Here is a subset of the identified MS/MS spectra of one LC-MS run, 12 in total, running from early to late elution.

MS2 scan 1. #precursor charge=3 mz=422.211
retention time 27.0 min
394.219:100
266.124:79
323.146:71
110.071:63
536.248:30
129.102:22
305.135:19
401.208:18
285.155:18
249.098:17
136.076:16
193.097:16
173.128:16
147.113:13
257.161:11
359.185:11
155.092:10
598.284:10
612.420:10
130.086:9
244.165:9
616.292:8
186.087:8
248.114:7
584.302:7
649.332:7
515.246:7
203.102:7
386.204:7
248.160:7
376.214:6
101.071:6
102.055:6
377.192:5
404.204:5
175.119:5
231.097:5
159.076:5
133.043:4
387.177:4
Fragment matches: 147.113 (y1); 248.160 (y2); 536.248 (y4); 649.332 (y5); 386.204 (b4); 515.246 (b5); 616.292 (b6); 129.102 (y1-18); 130.086 (y1-17); 598.284 (b6-18); 101.071 (imm(Q)); 102.055 (imm(E)); 133.043 (imm(C(cam)))
Proposed sequence: KAADETLC(cam)QTK (firm)
Mods: carbamidomethylation on C8
Formula: C51H89N15O20S
Matched intensity: 20%
Backbone bonds with an ion: 6 of 10
Order taken from the database: K1-D4, C8-Q9

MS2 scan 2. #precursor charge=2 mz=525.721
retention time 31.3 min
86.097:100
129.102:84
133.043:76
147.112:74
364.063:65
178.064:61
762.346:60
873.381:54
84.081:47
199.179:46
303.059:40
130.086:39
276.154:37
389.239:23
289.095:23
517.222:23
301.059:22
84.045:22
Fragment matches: 147.112 (y1); 276.154 (y2); 389.239 (y3); 762.346 (y6); 289.095 (b2); 129.102 (y1-18); 130.086 (y1-17); 873.381 (y7-17); 133.043 (a1); 84.045 (imm(E-18)); 84.081 (imm(K-17)); 86.097 (imm(L/I))
Proposed sequence: C(cam)QDEELEK (good)
Mods: carbamidomethylation on C1
Formula: C41H67N11O19S
Matched intensity: 71%
Backbone bonds with an ion: 4 of 7
Order taken from the database: C1-Q2, D3-E5

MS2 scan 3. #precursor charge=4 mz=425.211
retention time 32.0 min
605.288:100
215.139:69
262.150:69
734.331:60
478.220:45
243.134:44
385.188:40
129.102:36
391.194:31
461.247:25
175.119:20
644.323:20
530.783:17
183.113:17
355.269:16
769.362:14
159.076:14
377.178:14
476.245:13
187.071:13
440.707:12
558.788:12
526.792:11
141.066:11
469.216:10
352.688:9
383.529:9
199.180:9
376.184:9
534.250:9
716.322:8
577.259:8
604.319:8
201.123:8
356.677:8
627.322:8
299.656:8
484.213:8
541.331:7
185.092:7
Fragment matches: 175.119 (y1); 461.247 (y4); 299.656 (y5^2+); 356.677 (y7^2+); 769.362 (y8); 385.188 (y8^2+); 478.220 (y10^2+); 644.323 (b6); 376.184 (y8-18^2+); 440.707 (y9-18^2+); 469.216 (y10-18^2+)
Proposed sequence: SKDLAEVGEGGGHSQAR (good)
Mods: none
Formula: C68H112N24O27
Matched intensity: 25%
Backbone bonds with an ion: 7 of 16
Order taken from the database: S1-E6, G8-E9, S14-A16

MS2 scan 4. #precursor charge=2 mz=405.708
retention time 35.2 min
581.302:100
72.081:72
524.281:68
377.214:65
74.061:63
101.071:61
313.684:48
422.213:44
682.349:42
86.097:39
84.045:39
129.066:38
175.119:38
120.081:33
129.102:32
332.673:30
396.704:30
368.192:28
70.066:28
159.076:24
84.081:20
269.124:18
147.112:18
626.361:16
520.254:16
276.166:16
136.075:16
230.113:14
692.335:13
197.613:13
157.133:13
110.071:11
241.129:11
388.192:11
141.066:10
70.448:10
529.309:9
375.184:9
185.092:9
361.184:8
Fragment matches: 175.119 (y1); 276.166 (y2); 377.214 (y3); 524.281 (y4); 581.302 (y5); 682.349 (y6); 129.066 (b2); 230.113 (b3); 332.673 (y6-18^2+); 368.192 (y7-18^2+); 269.124 (b4-18); 101.071 (a2); 396.704 (p-18^2+); 141.066 (int. TG-18); 159.076 (int. TG); 74.061 (imm(T)); 120.081 (imm(F))
Proposed sequence: GATGFTTR (firm)
Mods: none
Formula: C34H55N11O12
Matched intensity: 57%
Backbone bonds with an ion: 6 of 7
Order taken from the database: G1-A2

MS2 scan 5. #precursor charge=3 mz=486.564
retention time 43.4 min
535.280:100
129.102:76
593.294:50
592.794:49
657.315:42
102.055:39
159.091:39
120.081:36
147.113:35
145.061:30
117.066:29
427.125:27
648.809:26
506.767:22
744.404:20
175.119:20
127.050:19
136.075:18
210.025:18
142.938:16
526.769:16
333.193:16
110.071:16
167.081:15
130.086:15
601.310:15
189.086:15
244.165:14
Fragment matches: 147.113 (y1); 333.193 (y2); 506.767 (y8^2+); 535.280 (y9^2+); 592.794 (y10^2+); 657.315 (y11^2+); 145.061 (b2); 129.102 (y1-18); 130.086 (y1-17); 526.769 (y9-17^2+); 127.050 (b2-18); 117.066 (a2); 102.055 (imm(E)); 159.091 (imm(W)); 593.294 (y10^2+ 13C)
Proposed sequence: GSEDGPRPQSNWK (firm)
Mods: none
Formula: C61H92N20O22
Matched intensity: 69%
Backbone bonds with an ion: 6 of 12
Order taken from the database: G1-S2, P6-N11

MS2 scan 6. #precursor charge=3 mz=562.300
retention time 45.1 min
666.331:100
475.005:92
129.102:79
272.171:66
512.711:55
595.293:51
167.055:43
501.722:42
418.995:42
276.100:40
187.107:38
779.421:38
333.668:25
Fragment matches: 272.171 (y2); 595.293 (y5); 666.331 (y6); 333.668 (y6^2+); 779.421 (y7)
Proposed sequence: KHQALQAEIAGHEPR (good)
Mods: none
Formula: C72H117N25O22
Matched intensity: 39%
Backbone bonds with an ion: 4 of 14
Order taken from the database: K1-E8, G11-E13, P14-R15

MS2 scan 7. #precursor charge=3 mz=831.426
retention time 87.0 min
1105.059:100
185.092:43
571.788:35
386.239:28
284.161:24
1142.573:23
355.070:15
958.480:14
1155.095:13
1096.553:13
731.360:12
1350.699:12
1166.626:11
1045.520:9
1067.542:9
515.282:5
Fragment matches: 386.239 (y4); 515.282 (y5); 731.360 (y7); 958.480 (y10); 1045.520 (y11); 1142.573 (y12); 571.788 (y12^2+); 1105.059 (y23^2+); 185.092 (b2); 284.161 (b3); 1166.626 (b12); 1350.699 (b14); 1096.553 (y23-17^2+)
Proposed sequence: SPVPSLRPSSTGPSPSGGLSEEPAAK (good)
Mods: none
Formula: C106H174N30O39
Matched intensity: 90%
Backbone bonds with an ion: 9 of 25
Order taken from the database: S1-P2, P4-G12, P13-S14, G17-L19, S20-E21, P23-K26

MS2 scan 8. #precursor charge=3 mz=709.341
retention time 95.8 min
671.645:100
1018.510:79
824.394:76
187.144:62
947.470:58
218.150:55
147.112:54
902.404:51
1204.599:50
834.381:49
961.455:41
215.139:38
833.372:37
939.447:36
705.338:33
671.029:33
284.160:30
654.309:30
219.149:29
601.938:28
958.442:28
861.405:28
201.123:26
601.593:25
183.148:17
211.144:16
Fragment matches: 147.112 (y1); 218.150 (y2); 824.394 (y7); 961.455 (y8); 654.309 (y11^2+); 833.372 (y14^2+); 958.442 (y16^2+); 671.645 (y17^3+); 211.144 (b2); 201.123 (y2-17); 183.148 (a2)
Proposed sequence: IPLHNEDAFQHGIC(cam)FEAK (good)
Mods: carbamidomethylation on C14
Formula: C95H140N26O28S
Matched intensity: 43%
Backbone bonds with an ion: 8 of 17
Order taken from the database: L3-H4, N5-D7, A8-Q10, G12-E16
Apparently also in the isolation window: TLSVAIEGSVDEAK, charge 2, m/z 709.87; its peaks: 215.139 (b2); 705.338 (y7); 834.381 (y8); 947.470 (y9); 1018.510 (y10); 1204.599 (y12)

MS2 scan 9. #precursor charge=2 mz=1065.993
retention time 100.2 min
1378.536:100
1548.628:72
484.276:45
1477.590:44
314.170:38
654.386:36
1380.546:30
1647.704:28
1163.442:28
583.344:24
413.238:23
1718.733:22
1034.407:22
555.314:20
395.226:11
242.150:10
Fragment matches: 1034.407 (y8); 1163.442 (y9); 1378.536 (y11); 1477.590 (y12); 1548.628 (y13); 1647.704 (y14); 1718.733 (y15); 314.170 (b3); 413.238 (b4); 484.276 (b5); 583.344 (b6); 654.386 (b7); 395.226 (b4-18); 242.150 (int. AVA)
Proposed sequence: ELAVAVAVSQENDEENEER (good)
Mods: none
Formula: C86H139N25O38
Matched intensity: 91%
Backbone bonds with an ion: 8 of 18
Order taken from the database: E1-A3, S9-Q10, N12-R19

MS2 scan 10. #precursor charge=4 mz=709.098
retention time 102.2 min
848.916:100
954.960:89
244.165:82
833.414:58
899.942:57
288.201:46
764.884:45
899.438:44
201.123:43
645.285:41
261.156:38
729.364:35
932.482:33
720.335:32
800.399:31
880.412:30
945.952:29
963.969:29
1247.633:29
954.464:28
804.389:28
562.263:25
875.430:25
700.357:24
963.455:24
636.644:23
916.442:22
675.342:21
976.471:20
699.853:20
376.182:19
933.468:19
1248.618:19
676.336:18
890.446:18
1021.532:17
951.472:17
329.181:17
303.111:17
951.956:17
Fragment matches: 244.165 (y2); 1021.532 (y9); 729.364 (y14^2+); 764.884 (y15^2+); 800.399 (y16^2+); 880.412 (y17^2+); 720.335 (b7); 833.414 (b8); 932.482 (b9); 933.468 (y8-17); 303.111 (int. AAC(cam))
Proposed sequence: KEGGQYGLVAAC(cam)AAGGQGHAMIVEAYPK (good)
Mods: carbamidomethylation on C12
Formula: C123H193N35O38S2
Matched intensity: 30%
Backbone bonds with an ion: 9 of 27
Order taken from the database: K1-G7, G15-H19, A20-Y26, P27-K28

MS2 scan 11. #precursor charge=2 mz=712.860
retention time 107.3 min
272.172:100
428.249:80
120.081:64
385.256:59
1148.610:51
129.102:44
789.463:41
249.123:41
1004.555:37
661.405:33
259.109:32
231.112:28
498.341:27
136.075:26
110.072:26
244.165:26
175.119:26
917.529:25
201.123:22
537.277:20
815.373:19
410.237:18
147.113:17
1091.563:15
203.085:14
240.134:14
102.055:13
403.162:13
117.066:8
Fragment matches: 175.119 (y1); 272.172 (y2); 385.256 (y3); 498.341 (y4); 661.405 (y5); 789.463 (y6); 917.529 (y7); 1004.555 (y8); 1148.610 (y10); 259.109 (b2-18); 403.162 (b4-18); 102.055 (a1); 249.123 (a2); 120.081 (imm(F)); 136.075 (imm(Y))
Proposed sequence: EFGSSQQYLLPR (firm)
Mods: none
Formula: C64H97N17O20
Matched intensity: 63%
Backbone bonds with an ion: 9 of 11
Order taken from the database: E1-F2, G3-S4

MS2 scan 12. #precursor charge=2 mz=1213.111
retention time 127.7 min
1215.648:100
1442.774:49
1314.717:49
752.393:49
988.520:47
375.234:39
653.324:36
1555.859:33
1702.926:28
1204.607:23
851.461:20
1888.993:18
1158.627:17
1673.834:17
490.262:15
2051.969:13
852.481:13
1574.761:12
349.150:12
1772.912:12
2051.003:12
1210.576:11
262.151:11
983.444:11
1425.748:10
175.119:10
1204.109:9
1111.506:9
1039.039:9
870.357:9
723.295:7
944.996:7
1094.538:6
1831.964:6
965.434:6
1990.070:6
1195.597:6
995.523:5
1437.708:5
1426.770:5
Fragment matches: 175.119 (y1); 262.151 (y2); 375.234 (y3); 490.262 (y4); 653.324 (y5); 752.393 (y6); 851.461 (y7); 988.520 (y8); 1158.627 (y10); 1215.648 (y11); 1314.717 (y12); 1442.774 (y13); 1555.859 (y14); 1702.926 (y15); 1831.964 (y16); 1888.993 (y17); 944.996 (y17^2+); 995.523 (y18^2+); 1039.039 (y19^2+); 349.150 (b3); 723.295 (b7); 870.357 (b8); 983.444 (b9); 1111.506 (b10); 1210.576 (b11); 1437.708 (b14); 1574.761 (b15); 1673.834 (b16); 1772.912 (b17); 2051.003 (b19); 1425.748 (y13-17); 965.434 (b9-18); 1204.109 (p-18^2+); 1204.607 (p-17^2+)
Proposed sequence: YGQSTGEFLQVGGIHVVYDLSR (firm)
Mods: none
Formula: C109H165N29O34
Matched intensity: 94%
Backbone bonds with an ion: 18 of 21
Order taken from the database: Y1-Q3, G13-I14

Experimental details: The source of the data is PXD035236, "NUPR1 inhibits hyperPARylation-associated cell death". Taxon: Homo sapiens. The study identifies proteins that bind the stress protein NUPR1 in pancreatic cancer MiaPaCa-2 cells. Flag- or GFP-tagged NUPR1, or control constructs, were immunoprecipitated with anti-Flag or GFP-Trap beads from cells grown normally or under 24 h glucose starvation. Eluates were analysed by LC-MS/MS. Anti-Flag or GFP-Trap immunoprecipitation, Flag peptide elution, short SDS-PAGE stacking, in-gel trypsin digestion; nanoLC C18 50 cm, Q Exactive Plus, data-dependent acquisition, triplicate injections. Sample conditions: strain: MiaPaCa-2; material: cell lysate immunoprecipitate; genotype: Flag-NUPR1 overexpression; treatment: glucose starvation; time: 24 h; extract: anti-Flag immunoprecipitation. Cleaved with trypsin. MS/MS on Q Exactive Plus, fragmentation by HCD.